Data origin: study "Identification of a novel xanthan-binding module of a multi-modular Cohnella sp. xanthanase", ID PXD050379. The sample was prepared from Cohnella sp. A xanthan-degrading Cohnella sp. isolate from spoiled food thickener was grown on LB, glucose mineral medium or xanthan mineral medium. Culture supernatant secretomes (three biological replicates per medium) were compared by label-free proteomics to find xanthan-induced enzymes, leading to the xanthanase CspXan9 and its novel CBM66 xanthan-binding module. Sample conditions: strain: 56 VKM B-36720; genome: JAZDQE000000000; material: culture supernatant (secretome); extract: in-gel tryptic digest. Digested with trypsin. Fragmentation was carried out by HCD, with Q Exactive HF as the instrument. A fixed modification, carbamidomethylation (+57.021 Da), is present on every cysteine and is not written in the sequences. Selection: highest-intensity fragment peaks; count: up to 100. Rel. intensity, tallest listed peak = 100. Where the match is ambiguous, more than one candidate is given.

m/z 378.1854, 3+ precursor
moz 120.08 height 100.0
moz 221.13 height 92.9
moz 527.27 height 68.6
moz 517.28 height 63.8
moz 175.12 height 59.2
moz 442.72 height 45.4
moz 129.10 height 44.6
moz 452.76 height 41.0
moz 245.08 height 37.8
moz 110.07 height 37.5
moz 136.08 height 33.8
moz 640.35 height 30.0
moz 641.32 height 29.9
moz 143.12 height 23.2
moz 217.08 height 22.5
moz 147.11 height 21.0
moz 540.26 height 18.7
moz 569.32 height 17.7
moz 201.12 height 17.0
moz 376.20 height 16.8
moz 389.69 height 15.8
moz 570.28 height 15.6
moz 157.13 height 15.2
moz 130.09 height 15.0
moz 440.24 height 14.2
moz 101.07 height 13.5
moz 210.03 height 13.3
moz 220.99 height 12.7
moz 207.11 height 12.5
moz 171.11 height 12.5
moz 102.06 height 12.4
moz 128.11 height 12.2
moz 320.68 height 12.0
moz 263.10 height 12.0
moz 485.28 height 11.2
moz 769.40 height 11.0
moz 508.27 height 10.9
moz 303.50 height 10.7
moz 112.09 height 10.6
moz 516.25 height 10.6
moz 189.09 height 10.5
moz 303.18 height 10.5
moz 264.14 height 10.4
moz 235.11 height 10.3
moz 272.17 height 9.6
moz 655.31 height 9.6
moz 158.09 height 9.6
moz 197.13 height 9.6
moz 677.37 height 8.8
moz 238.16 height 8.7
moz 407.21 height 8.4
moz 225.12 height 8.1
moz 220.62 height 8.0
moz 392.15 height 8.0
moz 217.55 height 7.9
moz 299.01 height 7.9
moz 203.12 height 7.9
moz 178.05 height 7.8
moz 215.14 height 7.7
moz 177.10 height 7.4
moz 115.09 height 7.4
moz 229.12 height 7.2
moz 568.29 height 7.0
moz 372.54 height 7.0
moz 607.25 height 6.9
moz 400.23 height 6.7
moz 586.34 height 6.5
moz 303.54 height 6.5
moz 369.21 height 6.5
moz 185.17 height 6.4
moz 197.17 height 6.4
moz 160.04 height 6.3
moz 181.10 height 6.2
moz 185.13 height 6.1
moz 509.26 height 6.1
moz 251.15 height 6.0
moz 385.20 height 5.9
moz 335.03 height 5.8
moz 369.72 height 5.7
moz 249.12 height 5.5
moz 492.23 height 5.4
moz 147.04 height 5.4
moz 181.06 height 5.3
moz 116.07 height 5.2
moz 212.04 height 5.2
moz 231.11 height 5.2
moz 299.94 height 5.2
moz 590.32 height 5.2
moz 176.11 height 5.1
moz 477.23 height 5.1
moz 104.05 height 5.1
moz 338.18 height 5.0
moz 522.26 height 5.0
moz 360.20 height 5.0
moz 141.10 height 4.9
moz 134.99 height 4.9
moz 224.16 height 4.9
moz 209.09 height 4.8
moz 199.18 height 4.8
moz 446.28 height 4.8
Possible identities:
- TFDEISHQR [secure, 99%]
Theoretical neutral mass: 1131.5309 Da | Mass error: +3.1 ppm | Matched intensity: 41% | From protein: Homoserine O-acetyltransferase (metA, A0ABT6TCU5) | Residues: 91-99 | Precursor neutral mass: 1131.534 Da | Order taken from the database: none
Identified fragments: Q immonium at 101.07 | E immonium at 102.06 | H immonium at 110.07 | R-NH3 immonium at 112.09 | F immonium at 120.08 | y1-NH3 at 158.09 | y1 at 175.12 | y3²⁺ at 220.62 | a2 at 221.13 | b2-H2O at 231.11 | b2 at 249.12 | y4²⁺ at 264.14 | y2 at 303.18 | y5²⁺ at 320.68 | int ISH at 338.18 | y6-H2O²⁺ at 376.20 | y6²⁺ at 385.20 | int FDE at 392.15 | y3 at 440.24 | y7²⁺ at 442.72 | y4-H2O at 509.26 | y8²⁺ at 516.25 | y4 at 527.27 | y5 at 640.35 | y6 at 769.40